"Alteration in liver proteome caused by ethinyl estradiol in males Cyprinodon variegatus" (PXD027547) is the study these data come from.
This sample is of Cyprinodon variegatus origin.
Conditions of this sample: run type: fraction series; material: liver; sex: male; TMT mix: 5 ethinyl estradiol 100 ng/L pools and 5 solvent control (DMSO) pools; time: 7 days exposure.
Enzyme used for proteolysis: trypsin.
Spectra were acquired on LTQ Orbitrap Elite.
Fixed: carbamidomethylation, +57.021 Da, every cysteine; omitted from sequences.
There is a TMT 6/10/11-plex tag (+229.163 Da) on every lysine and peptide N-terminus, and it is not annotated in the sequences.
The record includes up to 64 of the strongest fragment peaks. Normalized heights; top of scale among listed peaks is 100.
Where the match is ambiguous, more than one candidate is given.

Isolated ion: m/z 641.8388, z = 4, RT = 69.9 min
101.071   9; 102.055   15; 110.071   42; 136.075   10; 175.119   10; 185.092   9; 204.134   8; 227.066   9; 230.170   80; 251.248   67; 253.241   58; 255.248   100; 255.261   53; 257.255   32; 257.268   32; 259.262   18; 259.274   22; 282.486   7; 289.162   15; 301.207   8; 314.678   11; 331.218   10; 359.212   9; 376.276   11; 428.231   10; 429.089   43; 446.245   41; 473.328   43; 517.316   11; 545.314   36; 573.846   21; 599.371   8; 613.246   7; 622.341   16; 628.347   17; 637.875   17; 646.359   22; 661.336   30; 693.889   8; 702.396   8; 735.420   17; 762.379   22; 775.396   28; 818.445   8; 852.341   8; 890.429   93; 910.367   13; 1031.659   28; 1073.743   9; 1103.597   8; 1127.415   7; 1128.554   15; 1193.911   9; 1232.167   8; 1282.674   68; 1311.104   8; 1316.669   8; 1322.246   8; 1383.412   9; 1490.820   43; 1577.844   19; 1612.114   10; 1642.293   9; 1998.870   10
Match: ESVTEDPSSEQDNSKPK
How sure: 0.99
Mods: only the fixed ones; Calculated mass: 2563.3222 Da; Error: +1.5 ppm; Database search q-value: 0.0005; Source protein: Serine/threonine-protein phosphatase PGAM5, mitochondrial (A0A3Q2DXG7); Precursor neutral mass: 2563.326 Da
Annotation:
101.071   9 [Q immonium]; 102.055   15 [E immonium]; 110.071   42 [?]; 136.075   10 [?]; 175.119   10 [?]; 185.092   9 [?]; 204.134   8 [?]; 227.066   9 [?]; 230.170   80 [cleaved tag]; 251.248   67 [?]; 253.241   58 [?]; 255.248   100 [?]; 255.261   53 [?]; 257.255   32 [?]; 257.268   32 [?]; 259.262   18 [?]; 259.274   22 [?]; 282.486   7 [?]; 289.162   15 [?]; 301.207   8 [?]; 314.678   11 [?]; 331.218   10 [a(1)]; 359.212   9 [b(1)]; 376.276   11 [y(1)]; 428.231   10 [b(2)-H2O]; 429.089   43 [?]; 446.245   41 [b(2)]; 473.328   43 [y(2)]; 517.316   11 [a(3)]; 545.314   36 [b(3)]; 573.846   21 [y(6)^2]; 599.371   8 [?]; 613.246   7 [?]; 622.341   16 [?]; 628.347   17 [b(4)-H2O]; 637.875   17 [y(7)^2]; 646.359   22 [b(4)]; 661.336   30 [?]; 693.889   8 [y(8)-NH3^2]; 702.396   8 [y(8)^2]; 735.420   17 [?]; 762.379   22 [?]; 775.396   28 [b(5)]; 818.445   8 [?]; 852.341   8 [?]; 890.429   93 [b(6)]; 910.367   13 [?]; 1031.659   28 [y(5)]; 1073.743   9 [?]; 1103.597   8 [?]; 1127.415   7 [?]; 1128.554   15 [?]; 1193.911   9 [?]; 1232.167   8 [?]; 1282.674   68 [precursor^2]; 1311.104   8 [?]; 1316.669   8 [?]; 1322.246   8 [?]; 1383.412   9 [?]; 1490.820   43 [y(9)]; 1577.844   19 [y(10)]; 1612.114   10 [?]; 1642.293   9 [?]; 1998.870   10 [?]